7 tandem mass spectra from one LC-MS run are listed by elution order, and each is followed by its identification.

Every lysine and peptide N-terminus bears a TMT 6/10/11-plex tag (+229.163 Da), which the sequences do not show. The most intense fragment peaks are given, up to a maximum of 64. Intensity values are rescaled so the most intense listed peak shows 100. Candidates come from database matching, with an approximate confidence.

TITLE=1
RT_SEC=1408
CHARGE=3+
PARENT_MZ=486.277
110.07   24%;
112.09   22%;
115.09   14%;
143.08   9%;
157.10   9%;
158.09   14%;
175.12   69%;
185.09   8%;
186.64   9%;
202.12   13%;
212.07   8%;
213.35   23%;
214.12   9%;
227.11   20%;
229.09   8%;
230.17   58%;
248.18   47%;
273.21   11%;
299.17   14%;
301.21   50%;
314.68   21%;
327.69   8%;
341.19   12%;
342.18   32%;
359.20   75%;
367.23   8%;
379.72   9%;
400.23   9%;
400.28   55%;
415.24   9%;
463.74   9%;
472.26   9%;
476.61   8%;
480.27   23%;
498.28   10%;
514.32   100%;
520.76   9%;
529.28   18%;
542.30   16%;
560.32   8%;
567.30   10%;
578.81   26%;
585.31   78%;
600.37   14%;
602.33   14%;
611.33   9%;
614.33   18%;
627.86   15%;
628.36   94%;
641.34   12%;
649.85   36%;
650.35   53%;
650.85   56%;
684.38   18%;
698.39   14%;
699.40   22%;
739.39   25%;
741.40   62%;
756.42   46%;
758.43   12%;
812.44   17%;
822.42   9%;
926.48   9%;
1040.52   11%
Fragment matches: 112.09 R-17 immonium, 157.10 internal GV, 158.09 y1-17, 175.12 y1, 185.09 internal PS, 214.12 internal VN, 229.09 internal NN, 230.17 cleaved tag, 273.21 a1, 301.21 b1, 341.19 y3-18, 342.18 y3-17, 359.20 y3, 379.72 y7(2+), 400.23 internal GVSR, 400.28 b2, 415.24 y8(2+), 463.74 y9-17(2+), 472.26 y9(2+), 480.27 prec-18(3+), 498.28 y4-17, 514.32 b3, 520.76 y10-17(2+), 529.28 y10(2+), 578.81 y11(2+), 585.31 y5-17, 600.37 a4, 611.33 b4-17, 628.36 b4, 684.38 y6-17, 699.40 b5, 739.39 b6-17, 741.40 y7-17, 756.42 b6, 758.43 y7, 812.44 y8-17, 926.48 y9-17, 1040.52 y10-17
Best match: AVNNAGVSRPSR
Chance of being right: 0.99
Molecular formula: C57[13C]4H106N21[15N]O19

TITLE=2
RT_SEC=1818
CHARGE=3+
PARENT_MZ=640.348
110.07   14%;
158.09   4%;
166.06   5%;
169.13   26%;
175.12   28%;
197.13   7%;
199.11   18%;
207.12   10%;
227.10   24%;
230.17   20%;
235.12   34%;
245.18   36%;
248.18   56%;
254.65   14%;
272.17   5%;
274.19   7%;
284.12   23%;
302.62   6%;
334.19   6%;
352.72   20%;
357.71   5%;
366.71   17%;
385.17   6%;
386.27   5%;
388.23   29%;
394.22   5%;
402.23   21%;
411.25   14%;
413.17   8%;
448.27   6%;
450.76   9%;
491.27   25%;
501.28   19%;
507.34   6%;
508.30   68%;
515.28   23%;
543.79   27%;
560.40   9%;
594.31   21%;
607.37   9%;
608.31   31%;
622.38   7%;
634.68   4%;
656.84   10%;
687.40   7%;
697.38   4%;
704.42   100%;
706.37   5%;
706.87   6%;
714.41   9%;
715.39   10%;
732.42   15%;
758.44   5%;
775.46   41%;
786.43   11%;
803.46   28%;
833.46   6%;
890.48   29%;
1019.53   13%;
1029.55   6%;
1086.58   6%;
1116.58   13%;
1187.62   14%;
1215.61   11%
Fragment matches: 110.07 H immonium, 158.09 y1-17, 169.13 internal PV-28, 175.12 y1, 197.13 internal PV, 199.11 internal PE-28, 207.12 internal PH-28, 227.10 internal PE, 230.17 cleaved tag, 235.12 internal PH, 254.65 y4(2+), 274.19 y2, 284.12 internal PEG, 334.19 internal VPH, 352.72 y6(2+), 357.71 b5-18(2+), 366.71 b5(2+), 385.17 internal SAPE, 386.27 b1, 394.22 y3-17, 402.23 b6(2+), 411.25 y3, 413.17 internal PEGE, 450.76 b7(2+), 491.27 y4-17, 508.30 y4, 515.28 b8(2+), 543.79 b9(2+), 594.31 y11(2+), 607.37 y5, 608.31 b10(2+), 634.68 prec-17(3+), 656.84 b11(2+), 687.40 y6-17, 704.42 y6, 706.37 b12(2+), 706.87 b12(2+) isotope, 714.41 b5-18, 715.39 b5-17, 732.42 b5, 775.46 a6, 786.43 b6-17, 803.46 b6, 833.46 y7, 890.48 y8, 1019.53 y9, 1029.55 b8, 1086.58 b9, 1116.58 y10, 1187.62 y11, 1215.61 b10
Best match: RATSSAPEGEPVPHVR
Chance of being right: 0.99
Molecular formula: C79[13C]4H136N25[15N]O26

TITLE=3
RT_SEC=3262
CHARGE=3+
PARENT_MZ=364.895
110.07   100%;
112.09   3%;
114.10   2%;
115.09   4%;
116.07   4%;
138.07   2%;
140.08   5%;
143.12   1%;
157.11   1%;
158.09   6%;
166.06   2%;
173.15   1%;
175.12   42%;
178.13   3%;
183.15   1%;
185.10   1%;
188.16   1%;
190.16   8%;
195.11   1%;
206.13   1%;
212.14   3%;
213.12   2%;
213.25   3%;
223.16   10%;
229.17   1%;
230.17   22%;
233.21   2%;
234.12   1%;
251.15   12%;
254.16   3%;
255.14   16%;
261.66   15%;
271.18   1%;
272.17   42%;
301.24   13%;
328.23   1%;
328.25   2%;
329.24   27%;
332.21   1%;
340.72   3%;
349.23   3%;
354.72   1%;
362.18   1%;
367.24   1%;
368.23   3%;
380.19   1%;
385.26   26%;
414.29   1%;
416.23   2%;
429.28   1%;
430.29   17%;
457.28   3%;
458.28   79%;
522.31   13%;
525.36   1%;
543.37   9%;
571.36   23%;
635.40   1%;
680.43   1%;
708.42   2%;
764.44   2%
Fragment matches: 110.07 H immonium, 112.09 R-17 immonium, 157.11 y1-18, 158.09 y1-17, 175.12 y1, 223.16 internal IH-28, 230.17 cleaved tag, 251.15 internal IH, 254.16 y2-18, 255.14 y2-17, 261.66 y4(2+), 272.17 y2, 301.24 a1, 329.24 b1, 354.72 b4(2+), 362.18 internal EIH-18, 367.24 y3-18, 368.23 y3-17, 380.19 internal EIH, 385.26 y3, 430.29 a2, 458.28 b2, 522.31 y4, 543.37 a3, 571.36 b3, 635.40 y5, 680.43 a4, 708.42 b4, 764.44 y6
Best match: VEIHLPR
Chance of being right: 0.99
Molecular formula: C47[13C]4H86N13[15N]O12

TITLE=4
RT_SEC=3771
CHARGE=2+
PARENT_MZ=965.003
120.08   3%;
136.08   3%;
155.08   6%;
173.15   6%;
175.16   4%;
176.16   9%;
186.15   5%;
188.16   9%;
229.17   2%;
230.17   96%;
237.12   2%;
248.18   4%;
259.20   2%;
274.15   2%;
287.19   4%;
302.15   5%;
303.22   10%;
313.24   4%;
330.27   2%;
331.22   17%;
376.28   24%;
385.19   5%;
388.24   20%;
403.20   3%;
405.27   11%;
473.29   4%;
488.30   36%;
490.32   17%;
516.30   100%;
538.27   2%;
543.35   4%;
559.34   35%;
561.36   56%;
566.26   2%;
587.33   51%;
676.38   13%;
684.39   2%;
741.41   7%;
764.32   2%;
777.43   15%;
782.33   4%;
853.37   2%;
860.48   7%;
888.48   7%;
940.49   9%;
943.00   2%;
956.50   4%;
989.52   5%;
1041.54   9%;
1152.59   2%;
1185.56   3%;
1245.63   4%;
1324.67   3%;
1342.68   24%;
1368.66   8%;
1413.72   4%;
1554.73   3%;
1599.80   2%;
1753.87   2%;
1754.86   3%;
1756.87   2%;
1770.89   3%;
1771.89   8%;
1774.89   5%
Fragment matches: 120.08 F immonium, 136.08 Y immonium, 155.08 internal PG, 230.17 cleaved tag, 302.15 internal PGF, 303.22 a1, 331.22 b1, 376.28 y1, 388.24 b2, 403.20 internal PGFT, 473.29 y2-17, 488.30 a3, 490.32 y2, 516.30 b3, 543.35 y3-18, 559.34 a4, 561.36 y3, 566.26 internal PGFTY, 587.33 b4, 676.38 y4, 684.39 b5, 741.41 b6, 777.43 y5, 860.48 a7, 888.48 b7, 940.49 y6, 956.50 prec-17(2+), 989.52 b8, 1041.54 y7, 1152.59 b9, 1245.63 y9, 1324.67 y10-18, 1342.68 y10, 1368.66 b11, 1413.72 y11
Best match: TGQAPGFTYTDANK
Chance of being right: 0.99
Molecular formula: C80[13C]8H135N19[15N]2O27

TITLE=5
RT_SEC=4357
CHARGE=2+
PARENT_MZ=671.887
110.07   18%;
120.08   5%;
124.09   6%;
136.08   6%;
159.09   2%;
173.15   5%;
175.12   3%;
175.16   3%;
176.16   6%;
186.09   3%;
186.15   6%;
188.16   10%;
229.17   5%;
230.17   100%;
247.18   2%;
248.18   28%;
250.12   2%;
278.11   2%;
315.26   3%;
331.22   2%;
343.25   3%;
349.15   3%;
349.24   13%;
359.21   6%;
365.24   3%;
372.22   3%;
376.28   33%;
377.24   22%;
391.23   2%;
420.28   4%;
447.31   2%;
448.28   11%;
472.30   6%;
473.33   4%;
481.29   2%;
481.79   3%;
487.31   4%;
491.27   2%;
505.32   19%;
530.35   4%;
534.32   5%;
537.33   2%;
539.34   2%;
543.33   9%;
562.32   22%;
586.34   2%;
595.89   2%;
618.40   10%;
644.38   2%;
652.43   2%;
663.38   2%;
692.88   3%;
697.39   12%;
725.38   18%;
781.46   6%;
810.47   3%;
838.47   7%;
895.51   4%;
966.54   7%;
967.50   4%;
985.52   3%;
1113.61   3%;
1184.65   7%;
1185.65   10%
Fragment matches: 120.08 F immonium, 136.08 Y immonium, 186.09 internal AN, 230.17 cleaved tag, 250.12 internal NY-28, 278.11 internal NY, 349.15 internal ANY, 349.24 a1, 376.28 y1, 377.24 b1, 420.28 a2, 448.28 b2, 487.31 y2-18, 505.32 y2, 534.32 a3, 562.32 b3, 618.40 y3, 663.38 prec-17(2+), 697.39 a4, 725.38 b4, 781.46 y4, 810.47 a5, 838.47 b5, 895.51 y5, 966.54 y6, 967.50 b6
Best match: FANYIEK
Chance of being right: 0.99
Molecular formula: C58[13C]8H101N11[15N]2O16

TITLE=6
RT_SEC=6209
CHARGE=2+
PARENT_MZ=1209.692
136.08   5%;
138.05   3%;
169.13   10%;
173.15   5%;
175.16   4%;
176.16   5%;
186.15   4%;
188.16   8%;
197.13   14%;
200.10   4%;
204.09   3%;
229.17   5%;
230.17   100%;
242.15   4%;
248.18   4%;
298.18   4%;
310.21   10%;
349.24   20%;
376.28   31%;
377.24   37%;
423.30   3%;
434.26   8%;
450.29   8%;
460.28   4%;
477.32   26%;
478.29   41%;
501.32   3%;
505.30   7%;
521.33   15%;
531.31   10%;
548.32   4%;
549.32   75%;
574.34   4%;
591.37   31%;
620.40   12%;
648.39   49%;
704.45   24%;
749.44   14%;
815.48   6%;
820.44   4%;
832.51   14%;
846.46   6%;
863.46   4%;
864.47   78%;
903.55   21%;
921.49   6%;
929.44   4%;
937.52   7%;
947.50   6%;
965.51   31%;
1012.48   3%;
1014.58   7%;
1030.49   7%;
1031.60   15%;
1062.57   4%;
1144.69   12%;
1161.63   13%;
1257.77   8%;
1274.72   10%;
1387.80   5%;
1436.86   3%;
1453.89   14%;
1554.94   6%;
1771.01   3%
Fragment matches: 169.13 internal PV-28, 197.13 internal PV, 200.10 internal QA, 230.17 cleaved tag, 242.15 internal LQ, 298.18 internal TPV, 310.21 internal PVL, 349.24 a1, 376.28 y1, 377.24 b1, 423.30 internal PVLL, 450.29 a2, 460.28 b2-18, 477.32 y2, 478.29 b2, 521.33 a3, 531.31 b3-18, 549.32 b3, 574.34 y3-17, 591.37 y3, 620.40 a4, 648.39 b4, 704.45 y4, 749.44 b5, 815.48 y5-17, 832.51 y5, 846.46 b6-18, 864.47 b6, 903.55 y6, 937.52 a7, 947.50 b7-18, 965.51 b7, 1014.58 y7-17, 1031.60 y7, 1062.57 b8, 1144.69 y8, 1161.63 b9, 1257.77 y9, 1274.72 b10, 1387.80 b11, 1436.86 y11-17, 1453.89 y11, 1554.94 y12, 1771.01 y14
Best match: FTAVTDTPVLLQAQLNTK
Chance of being right: 0.99
Molecular formula: C104[13C]8H186N24[15N]2O32

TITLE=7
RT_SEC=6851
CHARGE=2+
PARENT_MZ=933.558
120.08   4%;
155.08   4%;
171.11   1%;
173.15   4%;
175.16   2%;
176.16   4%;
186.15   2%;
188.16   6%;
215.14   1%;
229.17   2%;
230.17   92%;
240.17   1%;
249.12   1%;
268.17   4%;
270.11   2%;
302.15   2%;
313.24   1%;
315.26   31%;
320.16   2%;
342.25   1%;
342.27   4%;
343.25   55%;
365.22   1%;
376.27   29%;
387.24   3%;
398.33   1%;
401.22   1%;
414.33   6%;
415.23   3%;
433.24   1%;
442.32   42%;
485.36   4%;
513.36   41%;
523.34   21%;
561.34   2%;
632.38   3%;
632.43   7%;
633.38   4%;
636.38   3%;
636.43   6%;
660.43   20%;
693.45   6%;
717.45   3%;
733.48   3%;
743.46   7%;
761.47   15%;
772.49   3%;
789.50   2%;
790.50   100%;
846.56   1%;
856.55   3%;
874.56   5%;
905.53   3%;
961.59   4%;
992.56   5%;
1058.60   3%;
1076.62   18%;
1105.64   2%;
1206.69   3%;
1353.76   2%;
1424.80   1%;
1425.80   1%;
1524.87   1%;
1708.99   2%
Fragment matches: 120.08 F immonium, 155.08 internal PG, 171.11 internal VA, 215.14 internal TL, 230.17 cleaved tag, 249.12 internal FT, 268.17 internal PGL, 270.11 internal DPG, 302.15 internal AFT-18, 315.26 a1, 320.16 internal AFT, 343.25 b1, 376.27 y1, 414.33 a2, 415.23 internal PGLF, 433.24 internal AFTL, 442.32 b2, 485.36 a3, 513.36 b3, 523.34 y2, 632.43 a4, 636.43 y3, 660.43 b4, 693.45 y4, 733.48 a5, 743.46 b5-18, 761.47 b5, 790.50 y5, 846.56 a6, 856.55 b6-18, 874.56 b6, 905.53 y6, 961.59 b7, 992.56 y7, 1058.60 b8-18, 1076.62 b8, 1105.64 y8, 1206.69 y9, 1353.76 y10, 1424.80 y11, 1425.80 y11 isotope
Best match: IVAFTLSDPGLFK
Chance of being right: 0.99
Molecular formula: C84[13C]8H146N16[15N]2O22

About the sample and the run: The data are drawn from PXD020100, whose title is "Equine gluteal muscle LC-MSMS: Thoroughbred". This one is from Equus caballus. Recorded for this sample: strain: Thoroughbred; material: gluteus medius muscle; mixed groups: 5 RER-susceptible and 5 control horses in one TMT11 multiplex. Digestion was done with trypsin. Measured on Q Exactive HF.